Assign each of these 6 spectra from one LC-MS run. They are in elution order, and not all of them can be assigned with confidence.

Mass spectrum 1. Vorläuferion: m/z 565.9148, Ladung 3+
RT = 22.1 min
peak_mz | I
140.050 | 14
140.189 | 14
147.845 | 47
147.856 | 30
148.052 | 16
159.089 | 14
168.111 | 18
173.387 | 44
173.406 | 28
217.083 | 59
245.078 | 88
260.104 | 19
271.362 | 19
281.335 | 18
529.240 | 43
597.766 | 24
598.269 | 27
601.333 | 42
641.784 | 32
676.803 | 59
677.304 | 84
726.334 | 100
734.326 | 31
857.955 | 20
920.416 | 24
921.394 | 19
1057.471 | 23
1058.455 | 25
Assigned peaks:
- y12^2+, 726.334
- b2, 245.078
- y11^2+ iso1, 677.304
- a2, 217.083
- y11^2+, 676.803
- y8^2+, 529.240
- y6, 734.326
- y9^2+ iso1, 598.269
- y9^2+, 597.766
- y7, 920.416
- y8, 1057.471
- imm. W, 159.089
Best match: DEVASHHWDNVAC(cam)R (strong, 90%)
Bonds covered: 6 of 13; Measured neutral mass: 1694.723 Da

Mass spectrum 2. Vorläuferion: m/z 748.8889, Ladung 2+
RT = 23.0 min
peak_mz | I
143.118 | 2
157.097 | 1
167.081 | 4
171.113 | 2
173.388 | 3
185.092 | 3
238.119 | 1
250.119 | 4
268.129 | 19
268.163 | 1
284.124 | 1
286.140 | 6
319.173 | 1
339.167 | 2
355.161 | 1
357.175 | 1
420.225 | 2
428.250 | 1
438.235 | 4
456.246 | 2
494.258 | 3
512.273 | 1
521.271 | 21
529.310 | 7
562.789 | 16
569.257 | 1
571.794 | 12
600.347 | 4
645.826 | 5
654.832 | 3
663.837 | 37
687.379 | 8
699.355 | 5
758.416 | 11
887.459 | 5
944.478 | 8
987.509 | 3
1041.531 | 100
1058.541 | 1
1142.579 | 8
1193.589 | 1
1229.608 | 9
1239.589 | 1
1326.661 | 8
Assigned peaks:
- y11, 1041.531
- y14^2+, 663.837
- y11^2+, 521.271
- internal PST-H2O, 268.129
- y12-H2O^2+, 562.789
- y12^2+, 571.794
- y8, 758.416
- y13, 1229.608
- y7, 687.379
- y10, 944.478
- y12, 1142.579
- y14, 1326.661
- y5, 529.310
- internal PST, 286.140
- y15^2+, 699.355
- y9, 887.459
- b5-H2O, 438.235
- internal PS-H2O, 167.081
- y6, 600.347
- y14-H2O^2+, 654.832
- internal PS, 185.092
- b2, 171.113
- a2, 143.118
- b5, 456.246
- internal PGQ(deam)A, 355.161
- b3, 268.163
- y3, 319.173
- internal PGQ(deam), 284.124
- a5, 428.250
- internal PS-CO, 157.097
- internal PSTPGQ(deam), 569.257
- internal APST, 357.175
Best match: VAPSTPGQ(deam)ASAPIGSR (very strong, 99%)
Bonds covered: 12 of 15; Measured neutral mass: 1495.763 Da

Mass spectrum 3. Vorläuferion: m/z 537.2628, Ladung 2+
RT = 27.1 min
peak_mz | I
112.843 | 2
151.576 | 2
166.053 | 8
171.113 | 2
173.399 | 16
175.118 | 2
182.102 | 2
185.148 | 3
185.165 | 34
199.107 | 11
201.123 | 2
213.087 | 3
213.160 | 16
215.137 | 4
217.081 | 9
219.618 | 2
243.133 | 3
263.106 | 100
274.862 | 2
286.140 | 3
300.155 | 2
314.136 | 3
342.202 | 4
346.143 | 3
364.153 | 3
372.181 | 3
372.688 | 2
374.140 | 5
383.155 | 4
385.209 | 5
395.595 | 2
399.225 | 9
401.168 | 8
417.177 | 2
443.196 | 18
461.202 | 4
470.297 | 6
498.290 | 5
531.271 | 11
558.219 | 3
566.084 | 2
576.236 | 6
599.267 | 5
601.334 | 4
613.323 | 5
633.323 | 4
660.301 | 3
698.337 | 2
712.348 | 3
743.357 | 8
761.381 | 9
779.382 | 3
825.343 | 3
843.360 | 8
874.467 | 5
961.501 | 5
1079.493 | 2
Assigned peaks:
- y2, 263.106
- a2, 185.165
- y4-H2O, 443.196
- b2, 213.160
- y2-CH4SO, 199.107
- b4, 399.225
- y8-H2O, 843.360
- y1, 166.053
- internal EGVD, 401.168
- y5, 576.236
- a5, 470.297
- b5, 498.290
- b6, 613.323
- y4, 461.202
- b3, 342.202
- internal IE-CO, 215.137
- internal DPT, 314.136
- internal EGV, 286.140
- y5-H2O, 558.219
- internal IE, 243.133
- y3-H2O, 346.143
- internal DP, 213.087
- y3, 364.153
- y3-CH4SO, 300.155
Best match: VIEGVDPTPM(ox) (very strong, 99%)
Bonds covered: 8 of 9; Measured neutral mass: 1072.511 Da

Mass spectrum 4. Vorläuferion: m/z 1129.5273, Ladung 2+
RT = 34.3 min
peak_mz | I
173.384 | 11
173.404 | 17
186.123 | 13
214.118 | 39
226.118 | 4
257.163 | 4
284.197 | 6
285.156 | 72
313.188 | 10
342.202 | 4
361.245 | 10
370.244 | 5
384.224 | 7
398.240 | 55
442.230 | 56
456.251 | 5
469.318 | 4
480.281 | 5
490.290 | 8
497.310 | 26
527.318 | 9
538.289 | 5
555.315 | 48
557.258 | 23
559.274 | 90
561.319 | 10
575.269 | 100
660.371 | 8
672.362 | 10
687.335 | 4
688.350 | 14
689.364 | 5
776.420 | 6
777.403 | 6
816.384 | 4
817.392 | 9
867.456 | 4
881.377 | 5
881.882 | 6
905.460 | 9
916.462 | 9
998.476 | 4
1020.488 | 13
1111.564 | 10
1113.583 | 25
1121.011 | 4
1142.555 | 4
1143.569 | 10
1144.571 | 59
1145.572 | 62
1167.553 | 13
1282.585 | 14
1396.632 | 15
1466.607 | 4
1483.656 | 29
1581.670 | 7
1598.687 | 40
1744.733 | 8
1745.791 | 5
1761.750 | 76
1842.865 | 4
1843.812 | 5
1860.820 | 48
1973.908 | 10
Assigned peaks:
- y10-H2O^2+, 575.269
- y15, 1761.750
- b3, 285.156
- b4, 398.240
- y16, 1860.820
- y14, 1598.687
- b2, 214.118
- y13, 1483.656
- b5, 497.310
- y12, 1396.632
- y11, 1282.585
- a2, 186.123
- y10, 1167.553
- y9, 1020.488
- y17, 1973.908
- y3, 361.245
- y5, 561.319
- y6-NH3, 672.362
- y8, 905.460
- y15-NH3, 1744.733
- y4, 490.290
- b6, 660.371
- y14-NH3, 1581.670
- internal VAI, 284.197
- y15^2+ iso1, 881.882
- y7, 776.420
- y16-NH3, 1843.812
- b5-NH3, 480.281
- y15^2+, 881.377
- a4, 370.244
- precursor-NH3^2+, 1121.011
- a5, 469.318
- a3, 257.163
Best match: NVAIVYDSNDFDQ(deam)SQAETLK (weak, 55%); or NVAIVYDSNDFDQSQ(deam)AETLK (weak, 45%)
Measured neutral mass: 2257.040 Da

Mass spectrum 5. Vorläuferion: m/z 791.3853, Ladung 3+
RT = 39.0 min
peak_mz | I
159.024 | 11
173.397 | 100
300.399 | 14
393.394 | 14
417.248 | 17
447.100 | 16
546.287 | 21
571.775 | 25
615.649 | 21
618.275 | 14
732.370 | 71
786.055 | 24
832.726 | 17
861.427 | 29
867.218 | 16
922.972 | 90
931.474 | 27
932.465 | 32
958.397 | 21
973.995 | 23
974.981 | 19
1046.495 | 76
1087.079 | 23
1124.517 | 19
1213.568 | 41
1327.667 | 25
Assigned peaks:
- y8, 1046.495
- y5, 732.370
- b11, 1213.568
- y7, 932.465
- b10^2+, 571.775
- y4, 546.287
- b8, 958.397
- b10-H2O, 1124.517
- y3, 417.248
Best match: ELADDREELAALNAQ(deam)WQ(deam)LER (moderate, 70%); or ELADDREELAALN(deam)AQWQ(deam)LER (very weak, 15%)
Measured neutral mass: 2371.134 Da

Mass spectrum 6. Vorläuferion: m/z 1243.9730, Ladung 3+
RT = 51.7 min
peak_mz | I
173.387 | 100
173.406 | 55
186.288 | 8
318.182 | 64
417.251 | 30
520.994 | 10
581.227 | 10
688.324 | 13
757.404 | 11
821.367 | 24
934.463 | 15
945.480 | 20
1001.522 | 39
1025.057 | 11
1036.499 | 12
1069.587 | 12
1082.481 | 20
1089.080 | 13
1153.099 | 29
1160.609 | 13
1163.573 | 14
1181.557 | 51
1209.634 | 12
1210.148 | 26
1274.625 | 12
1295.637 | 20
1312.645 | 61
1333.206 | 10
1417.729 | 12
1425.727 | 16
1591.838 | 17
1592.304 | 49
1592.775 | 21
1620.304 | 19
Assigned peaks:
- b3, 318.182
- y12, 1312.645
- b4, 417.251
- b22^2+, 1153.099
- y13, 1425.727
- b23^2+, 1209.634
- b10, 1036.499
Best match: AVFVPNASYSGPVKPSLSQFVELPFTSTSAEFNVL (weak, 60%)
Measured neutral mass: 3728.897 Da

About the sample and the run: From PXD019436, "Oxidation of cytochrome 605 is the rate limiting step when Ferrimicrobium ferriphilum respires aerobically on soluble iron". The specimen is from Ferrimicrobium acidiphilum DSM 19497. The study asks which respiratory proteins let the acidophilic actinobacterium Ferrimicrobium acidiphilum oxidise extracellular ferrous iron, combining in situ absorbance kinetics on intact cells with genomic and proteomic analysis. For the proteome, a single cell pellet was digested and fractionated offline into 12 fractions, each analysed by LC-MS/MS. Sample details: run type: fraction series; strain: DSM 19497; material: cells; fraction: basic reverse phase fraction 05. enzyme=trypsin. Instrument: Orbitrap Fusion; fragmentation: HCD.